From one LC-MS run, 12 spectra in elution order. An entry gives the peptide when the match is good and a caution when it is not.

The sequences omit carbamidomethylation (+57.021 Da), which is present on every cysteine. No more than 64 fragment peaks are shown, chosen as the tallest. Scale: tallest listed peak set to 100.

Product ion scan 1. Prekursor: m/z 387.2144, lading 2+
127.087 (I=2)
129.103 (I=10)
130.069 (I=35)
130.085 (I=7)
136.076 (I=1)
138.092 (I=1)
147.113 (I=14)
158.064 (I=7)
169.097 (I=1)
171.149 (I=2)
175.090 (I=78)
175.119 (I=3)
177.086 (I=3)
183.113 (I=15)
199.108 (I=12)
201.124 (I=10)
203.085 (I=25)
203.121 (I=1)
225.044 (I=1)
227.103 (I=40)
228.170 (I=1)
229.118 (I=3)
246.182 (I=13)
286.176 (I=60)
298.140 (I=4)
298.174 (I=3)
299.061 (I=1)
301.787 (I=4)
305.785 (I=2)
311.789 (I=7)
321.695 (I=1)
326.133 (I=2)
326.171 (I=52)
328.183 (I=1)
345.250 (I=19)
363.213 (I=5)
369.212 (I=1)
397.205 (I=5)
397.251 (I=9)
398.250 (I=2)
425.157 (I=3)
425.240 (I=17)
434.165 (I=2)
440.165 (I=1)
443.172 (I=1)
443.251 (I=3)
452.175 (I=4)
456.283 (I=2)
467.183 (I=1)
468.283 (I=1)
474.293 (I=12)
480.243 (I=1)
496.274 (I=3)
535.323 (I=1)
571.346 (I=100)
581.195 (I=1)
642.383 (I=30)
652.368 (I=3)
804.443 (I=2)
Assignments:
m/z 147.113: y1+
m/z 246.182: y2+
m/z 345.250: y3+
m/z 474.293: y4+
m/z 571.346: y5+
m/z 286.176: y5++
m/z 642.383: y6+
m/z 321.695: y6++
m/z 203.085: b2+
m/z 129.103: y1-H2O+
m/z 130.085: y1-NH3+
m/z 228.170: y2-H2O+
m/z 456.283: y4-H2O+
m/z 175.090: a2+
m/z 169.097: internal AP
m/z 199.108: internal PE-CO
m/z 201.124: internal EV-CO
m/z 227.103: internal PE
m/z 229.118: internal EV
m/z 298.140: internal APE
m/z 326.171: internal PEV
m/z 397.205: internal APEV
m/z 425.240: internal PEVV
Possible sequences:
- MAPEVVK [very strong, 99%]

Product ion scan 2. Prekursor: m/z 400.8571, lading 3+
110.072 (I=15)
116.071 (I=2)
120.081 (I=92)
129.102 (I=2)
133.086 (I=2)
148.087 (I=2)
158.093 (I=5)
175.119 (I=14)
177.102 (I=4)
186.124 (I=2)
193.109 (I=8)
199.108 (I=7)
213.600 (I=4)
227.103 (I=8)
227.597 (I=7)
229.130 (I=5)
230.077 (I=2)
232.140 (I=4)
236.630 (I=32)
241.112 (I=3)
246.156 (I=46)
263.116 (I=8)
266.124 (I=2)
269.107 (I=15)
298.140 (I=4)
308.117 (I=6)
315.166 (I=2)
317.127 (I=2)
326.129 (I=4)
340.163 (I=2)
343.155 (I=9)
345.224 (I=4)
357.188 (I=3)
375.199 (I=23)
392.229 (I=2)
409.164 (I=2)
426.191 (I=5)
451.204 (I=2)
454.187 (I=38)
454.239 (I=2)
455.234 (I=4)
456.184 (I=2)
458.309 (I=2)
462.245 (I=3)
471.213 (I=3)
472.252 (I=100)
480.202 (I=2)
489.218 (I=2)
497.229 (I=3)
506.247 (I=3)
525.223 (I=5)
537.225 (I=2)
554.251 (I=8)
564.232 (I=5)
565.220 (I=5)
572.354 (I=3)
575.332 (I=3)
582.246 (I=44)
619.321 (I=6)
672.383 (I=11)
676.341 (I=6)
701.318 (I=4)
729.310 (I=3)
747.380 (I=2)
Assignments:
m/z 175.119: y1+
m/z 246.156: y2+
m/z 375.199: y3+
m/z 472.252: y4+
m/z 236.630: y4++
m/z 619.321: y5+
m/z 676.341: y6+
m/z 747.380: y7+
m/z 269.107: b2+
m/z 326.129: b3+
m/z 454.187: b4+
m/z 227.597: b4++
m/z 525.223: b5+
m/z 263.116: b5++
m/z 582.246: b6+
m/z 729.310: b7+
m/z 158.093: y1-NH3+
m/z 229.130: y2-NH3+
m/z 357.188: y3-H2O+
m/z 454.239: y4-H2O+
m/z 308.117: b3-H2O+
m/z 564.232: b6-H2O+
m/z 565.220: b6-NH3+
m/z 241.112: a2+
m/z 426.191: a4+
m/z 497.229: a5+
m/z 554.251: a6+
m/z 701.318: a7+
m/z 199.108: internal PE-CO
m/z 227.103: internal PE
m/z 298.140: internal PEA
m/z 317.127: internal MGQ
m/z 110.072: immonium H
m/z 120.081: immonium F
Possible sequences:
- HMGQAGFPEAR [very strong, 99%]

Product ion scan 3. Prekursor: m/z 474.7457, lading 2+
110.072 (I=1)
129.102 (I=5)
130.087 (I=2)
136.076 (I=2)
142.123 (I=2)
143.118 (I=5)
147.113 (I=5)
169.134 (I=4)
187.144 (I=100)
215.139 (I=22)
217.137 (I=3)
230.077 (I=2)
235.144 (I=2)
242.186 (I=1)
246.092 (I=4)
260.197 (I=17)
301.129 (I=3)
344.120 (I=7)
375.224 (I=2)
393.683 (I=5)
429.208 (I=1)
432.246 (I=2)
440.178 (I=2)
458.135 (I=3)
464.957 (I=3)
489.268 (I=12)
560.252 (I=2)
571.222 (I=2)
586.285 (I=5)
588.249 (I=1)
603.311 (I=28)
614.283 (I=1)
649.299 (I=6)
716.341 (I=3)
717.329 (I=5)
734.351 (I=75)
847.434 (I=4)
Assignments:
m/z 147.113: y1+
m/z 260.197: y2+
m/z 375.224: y3+
m/z 432.246: y4+
m/z 489.268: y5+
m/z 603.311: y6+
m/z 734.351: y7+
m/z 847.434: y8+
m/z 215.139: b2+
m/z 129.102: y1-H2O+
m/z 130.087: y1-NH3+
m/z 242.186: y2-H2O+
m/z 586.285: y6-NH3+
m/z 716.341: y7-H2O+
m/z 717.329: y7-NH3+
m/z 187.144: a2+
m/z 230.077: internal GGD
m/z 246.092: internal MN
m/z 344.120: internal NGGD
Possible sequences:
- TIMNGGDLK [weak, 50%]
- TLMNGGDLK [weak, 50%]

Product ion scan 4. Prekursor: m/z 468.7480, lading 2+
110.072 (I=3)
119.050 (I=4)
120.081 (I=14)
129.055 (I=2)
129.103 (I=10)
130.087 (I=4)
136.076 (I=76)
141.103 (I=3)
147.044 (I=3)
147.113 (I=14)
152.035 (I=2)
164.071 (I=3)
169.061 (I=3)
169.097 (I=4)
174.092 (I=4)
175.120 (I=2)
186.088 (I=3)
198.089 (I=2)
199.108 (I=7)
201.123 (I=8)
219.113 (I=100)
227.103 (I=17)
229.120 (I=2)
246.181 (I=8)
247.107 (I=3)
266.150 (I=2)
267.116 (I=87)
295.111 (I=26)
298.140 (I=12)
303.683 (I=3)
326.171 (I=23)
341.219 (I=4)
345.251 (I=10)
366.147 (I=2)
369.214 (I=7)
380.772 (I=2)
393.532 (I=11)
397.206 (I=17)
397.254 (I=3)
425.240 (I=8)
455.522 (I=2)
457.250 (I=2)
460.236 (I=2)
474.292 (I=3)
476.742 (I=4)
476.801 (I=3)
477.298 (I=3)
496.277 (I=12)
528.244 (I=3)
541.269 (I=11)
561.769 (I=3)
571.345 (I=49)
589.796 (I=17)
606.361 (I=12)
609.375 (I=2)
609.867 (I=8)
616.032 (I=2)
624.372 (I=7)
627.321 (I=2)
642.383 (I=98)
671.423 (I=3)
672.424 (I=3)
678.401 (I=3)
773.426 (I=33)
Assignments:
m/z 147.113: y1+
m/z 246.181: y2+
m/z 345.251: y3+
m/z 474.292: y4+
m/z 571.345: y5+
m/z 642.383: y6+
m/z 773.426: y7+
m/z 295.111: b2+
m/z 366.147: b3+
m/z 129.103: y1-H2O+
m/z 130.087: y1-NH3+
m/z 624.372: y6-H2O+
m/z 267.116: a2+
m/z 460.236: parent-NH3++
m/z 141.103: internal AP-CO
m/z 169.097: internal AP
m/z 199.108: internal PE-CO
m/z 201.123: internal EV-CO
m/z 227.103: internal PE
m/z 229.120: internal EV
m/z 298.140: internal APE
m/z 326.171: internal PEV
m/z 397.206: internal APEV
m/z 425.240: internal PEVV
m/z 136.076: immonium Y
Possible sequences:
- YMAPEVVK [very strong, 99%]

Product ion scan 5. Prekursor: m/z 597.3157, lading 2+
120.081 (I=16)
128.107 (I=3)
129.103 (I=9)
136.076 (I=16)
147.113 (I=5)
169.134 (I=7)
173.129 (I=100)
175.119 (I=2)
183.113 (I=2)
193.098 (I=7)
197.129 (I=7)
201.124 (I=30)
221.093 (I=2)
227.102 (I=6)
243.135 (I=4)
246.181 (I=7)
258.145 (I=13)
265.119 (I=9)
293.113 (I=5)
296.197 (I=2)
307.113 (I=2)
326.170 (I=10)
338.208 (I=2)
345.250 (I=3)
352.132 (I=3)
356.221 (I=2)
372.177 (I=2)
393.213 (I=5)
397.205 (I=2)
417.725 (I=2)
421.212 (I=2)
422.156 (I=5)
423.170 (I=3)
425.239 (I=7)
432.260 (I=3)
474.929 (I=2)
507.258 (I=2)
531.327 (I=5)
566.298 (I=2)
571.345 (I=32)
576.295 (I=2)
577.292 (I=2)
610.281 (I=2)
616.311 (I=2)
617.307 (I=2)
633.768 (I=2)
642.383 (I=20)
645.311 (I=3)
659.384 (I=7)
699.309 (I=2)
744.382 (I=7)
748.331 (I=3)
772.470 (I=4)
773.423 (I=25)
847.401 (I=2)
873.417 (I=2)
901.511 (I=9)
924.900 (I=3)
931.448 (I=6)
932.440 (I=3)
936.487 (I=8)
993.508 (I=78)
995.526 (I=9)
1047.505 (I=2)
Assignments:
m/z 147.113: y1+
m/z 246.181: y2+
m/z 345.250: y3+
m/z 571.345: y5+
m/z 642.383: y6+
m/z 773.423: y7+
m/z 936.487: y8+
m/z 993.508: y9+
m/z 201.124: b2+
m/z 258.145: b3+
m/z 421.212: b4+
m/z 129.103: y1-H2O+
m/z 183.113: b2-H2O+
m/z 173.129: a2+
m/z 393.213: a4+
m/z 193.098: internal GY-CO
m/z 221.093: internal GY
m/z 227.102: internal PE
m/z 326.170: internal PEV
m/z 352.132: internal GYM
m/z 397.205: internal APEV
m/z 423.170: internal GYMA
m/z 425.239: internal PEVV
m/z 136.076: immonium Y
Possible sequences:
- TVGYMAPEVVK [very strong, 99%]

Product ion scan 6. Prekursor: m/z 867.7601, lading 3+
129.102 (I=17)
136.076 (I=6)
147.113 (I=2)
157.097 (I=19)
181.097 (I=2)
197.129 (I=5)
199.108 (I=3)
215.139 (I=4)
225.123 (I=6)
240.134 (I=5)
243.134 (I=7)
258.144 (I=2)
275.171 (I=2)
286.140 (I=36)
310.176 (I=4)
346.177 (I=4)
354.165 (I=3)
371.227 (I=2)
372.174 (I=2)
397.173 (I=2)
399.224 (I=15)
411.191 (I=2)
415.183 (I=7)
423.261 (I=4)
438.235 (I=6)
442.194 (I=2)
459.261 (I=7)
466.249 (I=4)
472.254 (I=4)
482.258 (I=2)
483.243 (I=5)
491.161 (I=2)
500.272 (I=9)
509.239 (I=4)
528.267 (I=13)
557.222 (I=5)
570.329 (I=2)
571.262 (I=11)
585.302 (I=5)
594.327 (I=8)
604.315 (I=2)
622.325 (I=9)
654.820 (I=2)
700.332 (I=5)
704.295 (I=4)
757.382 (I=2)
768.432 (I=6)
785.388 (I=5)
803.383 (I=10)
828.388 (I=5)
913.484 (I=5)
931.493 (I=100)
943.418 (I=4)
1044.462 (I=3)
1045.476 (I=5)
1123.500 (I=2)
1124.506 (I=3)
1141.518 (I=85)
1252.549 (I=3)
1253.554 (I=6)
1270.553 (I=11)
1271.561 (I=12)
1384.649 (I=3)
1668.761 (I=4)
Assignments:
m/z 147.113: y1+
m/z 275.171: y2+
m/z 438.235: y3+
m/z 585.302: y4+
m/z 700.332: y5+
m/z 828.388: y6+
m/z 943.418: y7+
m/z 1044.462: y8+
m/z 1141.518: y9+
m/z 571.262: y9++
m/z 1270.553: y10+
m/z 1668.761: y14+
m/z 243.134: b2+
m/z 129.102: y1-H2O+
m/z 258.144: y2-NH3+
m/z 1123.500: y9-H2O+
m/z 1252.549: y10-H2O+
m/z 225.123: b2-H2O+
m/z 354.165: b3-NH3+
m/z 215.139: a2+
m/z 286.140: internal GVE
m/z 372.174: internal ELE
m/z 399.224: internal GVEL
m/z 442.194: internal PTDQ
m/z 557.222: internal PTDQD
m/z 136.076: immonium Y
m/z 1124.506: y9-H2O+ M+1
m/z 1271.561: y10+ M+1
Possible sequences:
- IEQFSTVKGVELEPTDQDFYQK [very strong, 99%]

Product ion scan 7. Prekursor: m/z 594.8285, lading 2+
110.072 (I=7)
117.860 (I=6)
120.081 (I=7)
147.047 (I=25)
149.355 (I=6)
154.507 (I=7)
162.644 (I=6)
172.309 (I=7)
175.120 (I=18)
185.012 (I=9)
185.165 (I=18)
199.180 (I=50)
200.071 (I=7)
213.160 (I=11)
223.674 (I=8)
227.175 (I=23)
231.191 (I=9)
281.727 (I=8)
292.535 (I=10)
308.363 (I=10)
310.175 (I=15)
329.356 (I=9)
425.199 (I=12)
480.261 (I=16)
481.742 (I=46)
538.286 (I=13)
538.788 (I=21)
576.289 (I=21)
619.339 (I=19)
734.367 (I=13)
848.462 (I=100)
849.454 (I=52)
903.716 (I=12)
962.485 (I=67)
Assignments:
m/z 175.120: y1+
m/z 619.339: y5+
m/z 310.175: y5++
m/z 734.367: y6+
m/z 425.199: y7++
m/z 962.485: y8+
m/z 481.742: y8++
m/z 538.286: y9++
m/z 227.175: b2+
m/z 199.180: a2+
m/z 110.072: immonium H
Possible sequences:
- ILLDDHGHIR [very strong, 99%]

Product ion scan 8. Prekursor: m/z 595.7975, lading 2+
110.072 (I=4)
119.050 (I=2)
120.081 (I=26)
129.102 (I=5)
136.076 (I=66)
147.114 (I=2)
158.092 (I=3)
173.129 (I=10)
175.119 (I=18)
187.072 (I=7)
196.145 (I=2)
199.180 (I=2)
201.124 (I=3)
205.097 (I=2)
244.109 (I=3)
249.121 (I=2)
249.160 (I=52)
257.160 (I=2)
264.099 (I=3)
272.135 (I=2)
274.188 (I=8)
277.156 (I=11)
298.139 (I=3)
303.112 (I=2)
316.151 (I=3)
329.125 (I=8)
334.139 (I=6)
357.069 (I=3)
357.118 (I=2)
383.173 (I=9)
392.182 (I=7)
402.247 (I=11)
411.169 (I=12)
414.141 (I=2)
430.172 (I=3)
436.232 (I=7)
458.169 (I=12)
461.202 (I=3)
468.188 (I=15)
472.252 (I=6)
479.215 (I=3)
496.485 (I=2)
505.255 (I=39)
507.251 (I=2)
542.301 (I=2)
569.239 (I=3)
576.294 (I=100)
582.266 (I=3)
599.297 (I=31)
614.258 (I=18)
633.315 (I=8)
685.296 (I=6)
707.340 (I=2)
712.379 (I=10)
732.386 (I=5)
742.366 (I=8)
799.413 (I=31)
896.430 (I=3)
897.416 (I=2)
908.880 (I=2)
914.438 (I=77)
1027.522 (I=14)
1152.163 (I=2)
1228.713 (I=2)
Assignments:
m/z 175.119: y1+
m/z 436.232: y3+
m/z 599.297: y4+
m/z 712.379: y5+
m/z 799.413: y6+
m/z 914.438: y7+
m/z 1027.522: y8+
m/z 277.156: b2+
m/z 392.182: b3+
m/z 479.215: b4+
m/z 158.092: y1-NH3+
m/z 272.135: y2-NH3+
m/z 582.266: y4-NH3+
m/z 896.430: y7-H2O+
m/z 897.416: y7-NH3+
m/z 505.255: y8-H2O++
m/z 461.202: b4-H2O+
m/z 249.160: a2+
m/z 173.129: internal SI-CO
m/z 201.124: internal SI
m/z 298.139: internal LDS-H2O
m/z 316.151: internal LDS
m/z 120.081: immonium F
m/z 136.076: immonium Y
Possible sequences:
- YLDSIYFNR [very strong, 99%]

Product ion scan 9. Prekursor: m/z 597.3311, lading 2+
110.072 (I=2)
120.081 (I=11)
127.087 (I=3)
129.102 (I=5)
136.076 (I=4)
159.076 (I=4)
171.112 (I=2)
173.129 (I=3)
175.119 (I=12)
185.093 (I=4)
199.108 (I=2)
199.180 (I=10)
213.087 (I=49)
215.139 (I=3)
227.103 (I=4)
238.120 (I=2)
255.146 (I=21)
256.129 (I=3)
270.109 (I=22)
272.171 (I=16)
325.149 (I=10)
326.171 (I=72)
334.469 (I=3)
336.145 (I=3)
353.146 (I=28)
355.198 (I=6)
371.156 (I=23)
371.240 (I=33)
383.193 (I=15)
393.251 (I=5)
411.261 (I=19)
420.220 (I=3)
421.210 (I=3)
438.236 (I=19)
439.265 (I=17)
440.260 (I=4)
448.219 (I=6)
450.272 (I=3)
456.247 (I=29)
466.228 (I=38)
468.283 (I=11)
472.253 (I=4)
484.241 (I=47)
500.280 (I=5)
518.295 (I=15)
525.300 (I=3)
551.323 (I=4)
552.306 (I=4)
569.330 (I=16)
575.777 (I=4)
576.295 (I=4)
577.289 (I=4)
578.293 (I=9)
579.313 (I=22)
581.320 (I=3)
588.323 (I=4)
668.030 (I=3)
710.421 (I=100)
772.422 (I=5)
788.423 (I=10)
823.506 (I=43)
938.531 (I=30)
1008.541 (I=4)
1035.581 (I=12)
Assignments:
m/z 175.119: y1+
m/z 272.171: y2+
m/z 371.240: y3+
m/z 500.280: y4+
m/z 710.421: y6+
m/z 823.506: y7+
m/z 938.531: y8+
m/z 1035.581: y9+
m/z 518.295: y9++
m/z 159.076: b2+
m/z 256.129: b3+
m/z 371.156: b4+
m/z 484.241: b5+
m/z 255.146: y2-NH3+
m/z 238.120: b3-H2O+
m/z 353.146: b4-H2O+
m/z 466.228: b5-H2O+
m/z 579.313: b6-H2O+
m/z 456.247: a5+
m/z 588.323: parent-H2O++
m/z 185.093: internal PD-CO
m/z 199.108: internal PE-CO
m/z 213.087: internal PD
m/z 227.103: internal PE
m/z 270.109: internal GPD
m/z 326.171: internal PDL
m/z 383.193: internal GPDL
Possible sequences:
- TGPDLIPEVPR [very strong, 99%]

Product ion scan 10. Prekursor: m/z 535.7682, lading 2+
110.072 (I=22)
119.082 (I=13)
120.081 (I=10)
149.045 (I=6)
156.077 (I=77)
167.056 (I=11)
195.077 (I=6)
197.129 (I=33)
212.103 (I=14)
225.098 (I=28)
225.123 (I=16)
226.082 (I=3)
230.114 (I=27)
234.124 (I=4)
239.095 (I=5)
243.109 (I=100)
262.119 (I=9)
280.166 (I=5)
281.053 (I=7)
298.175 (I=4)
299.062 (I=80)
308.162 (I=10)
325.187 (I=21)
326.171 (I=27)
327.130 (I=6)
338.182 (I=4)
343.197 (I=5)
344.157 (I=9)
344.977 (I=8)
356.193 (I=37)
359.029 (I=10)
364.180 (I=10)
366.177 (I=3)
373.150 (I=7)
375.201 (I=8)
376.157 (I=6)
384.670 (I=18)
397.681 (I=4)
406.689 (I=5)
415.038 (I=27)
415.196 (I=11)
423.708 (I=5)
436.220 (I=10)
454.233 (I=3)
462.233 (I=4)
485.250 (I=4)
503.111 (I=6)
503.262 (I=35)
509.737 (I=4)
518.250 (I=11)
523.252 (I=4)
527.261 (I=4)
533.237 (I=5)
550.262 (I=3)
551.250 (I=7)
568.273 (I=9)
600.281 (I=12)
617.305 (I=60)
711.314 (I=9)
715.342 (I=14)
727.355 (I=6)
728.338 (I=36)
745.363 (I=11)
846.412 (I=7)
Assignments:
m/z 156.077: y1+
m/z 243.109: y2+
m/z 356.193: y3+
m/z 503.262: y4+
m/z 617.305: y5+
m/z 745.363: y6+
m/z 846.412: y7+
m/z 423.708: y7++
m/z 225.123: b2+
m/z 326.171: b3+
m/z 454.233: b4+
m/z 568.273: b5+
m/z 715.342: b6+
m/z 225.098: y2-H2O+
m/z 338.182: y3-H2O+
m/z 485.250: y4-H2O+
m/z 600.281: y5-NH3+
m/z 727.355: y6-H2O+
m/z 728.338: y6-NH3+
m/z 364.180: y6-H2O++
m/z 415.196: y7-NH3++
m/z 308.162: b3-H2O+
m/z 436.220: b4-H2O+
m/z 550.262: b5-H2O+
m/z 551.250: b5-NH3+
m/z 197.129: a2+
m/z 298.175: a3+
m/z 212.103: internal TQ-H2O
m/z 230.114: internal TQ
m/z 234.124: internal NF-CO
m/z 262.119: internal NF
m/z 325.187: internal LTQ-H2O
m/z 343.197: internal LTQ
m/z 344.157: internal TQN
m/z 375.201: internal NFL
m/z 462.233: internal NFLS
m/z 110.072: immonium H
m/z 120.081: immonium F
Possible sequences:
- (pyro)-QLTQNFLSH [very strong, 99%]

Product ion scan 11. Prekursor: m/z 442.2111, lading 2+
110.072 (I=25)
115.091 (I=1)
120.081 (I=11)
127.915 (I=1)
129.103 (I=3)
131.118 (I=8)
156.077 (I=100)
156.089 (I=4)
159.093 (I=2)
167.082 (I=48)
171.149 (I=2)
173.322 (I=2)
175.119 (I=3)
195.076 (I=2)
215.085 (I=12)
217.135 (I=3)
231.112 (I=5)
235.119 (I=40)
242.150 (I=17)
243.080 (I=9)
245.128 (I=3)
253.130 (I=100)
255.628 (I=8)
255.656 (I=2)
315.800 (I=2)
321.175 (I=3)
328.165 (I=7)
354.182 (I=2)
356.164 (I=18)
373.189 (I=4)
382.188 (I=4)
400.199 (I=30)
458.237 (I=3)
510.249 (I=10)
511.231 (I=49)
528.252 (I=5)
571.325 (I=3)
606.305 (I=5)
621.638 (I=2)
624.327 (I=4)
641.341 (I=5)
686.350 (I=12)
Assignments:
m/z 156.077: y1+
m/z 253.130: y2+
m/z 400.199: y3+
m/z 528.252: y4+
m/z 641.341: y5+
m/z 321.175: y5++
m/z 243.080: b2+
m/z 356.164: b3+
m/z 235.119: y2-H2O+
m/z 382.188: y3-H2O+
m/z 510.249: y4-H2O+
m/z 511.231: y4-NH3+
m/z 215.085: a2+
m/z 217.135: internal FP-CO
m/z 242.150: internal LQ
m/z 245.128: internal FP
m/z 373.189: internal MLQ
m/z 110.072: immonium H
m/z 120.081: immonium F
Possible sequences:
- (pyro)-QMLQFPH [very strong, 99%]

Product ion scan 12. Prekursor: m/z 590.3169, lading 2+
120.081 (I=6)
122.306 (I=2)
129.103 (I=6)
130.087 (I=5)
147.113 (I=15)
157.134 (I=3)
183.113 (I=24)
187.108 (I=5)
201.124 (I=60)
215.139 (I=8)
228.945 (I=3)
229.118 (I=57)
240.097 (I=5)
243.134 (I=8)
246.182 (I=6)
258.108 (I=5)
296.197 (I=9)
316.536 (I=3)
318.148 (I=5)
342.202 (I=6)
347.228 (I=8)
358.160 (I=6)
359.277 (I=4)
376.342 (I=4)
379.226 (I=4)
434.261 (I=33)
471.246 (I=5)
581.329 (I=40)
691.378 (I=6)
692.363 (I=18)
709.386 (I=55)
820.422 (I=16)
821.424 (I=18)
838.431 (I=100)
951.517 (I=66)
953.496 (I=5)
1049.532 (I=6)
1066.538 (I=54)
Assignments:
m/z 147.113: y1+
m/z 246.182: y2+
m/z 347.228: y3+
m/z 434.261: y4+
m/z 581.329: y5+
m/z 709.386: y6+
m/z 838.431: y7+
m/z 951.517: y8+
m/z 1066.538: y9+
m/z 229.118: b2+
m/z 342.202: b3+
m/z 471.246: b4+
m/z 129.103: y1-H2O+
m/z 130.087: y1-NH3+
m/z 691.378: y6-H2O+
m/z 692.363: y6-NH3+
m/z 820.422: y7-H2O+
m/z 201.124: a2+
m/z 215.139: internal IE-CO
m/z 240.097: internal EQ-H2O
m/z 243.134: internal IE
m/z 258.108: internal EQ
m/z 358.160: internal DIE
m/z 120.081: immonium F
Possible sequences:
- LDIEQFSTVK [very strong, 99%]

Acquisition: Source species: Homo sapiens. Fragmented using HCD.